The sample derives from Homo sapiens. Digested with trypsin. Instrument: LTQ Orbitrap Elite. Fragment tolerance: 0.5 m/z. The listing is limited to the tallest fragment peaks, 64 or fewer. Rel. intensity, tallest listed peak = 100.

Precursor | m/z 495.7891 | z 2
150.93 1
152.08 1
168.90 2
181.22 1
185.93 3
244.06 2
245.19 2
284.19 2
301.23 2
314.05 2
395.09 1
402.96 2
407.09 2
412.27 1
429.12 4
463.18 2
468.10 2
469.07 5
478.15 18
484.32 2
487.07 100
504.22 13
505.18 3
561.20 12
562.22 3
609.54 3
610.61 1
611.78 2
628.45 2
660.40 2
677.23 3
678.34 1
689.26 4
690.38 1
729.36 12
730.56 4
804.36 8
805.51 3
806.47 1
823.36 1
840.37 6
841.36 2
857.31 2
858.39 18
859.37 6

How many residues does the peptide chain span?
It has 8 residues.

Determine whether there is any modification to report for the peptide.
Yes, as follows: a SILAC label on K1 and a SILAC label on K8.

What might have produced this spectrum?
1) K(+4)ETSNLYK(+4) | 99%

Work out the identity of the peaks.
b2-H2O 244.06, precursor-H2O++ 487.07, b6-NH3 660.40, b6 677.23, b6 iso1 678.34, y6 729.36, y6 iso1 730.56, y7 858.39, y7 iso1 859.37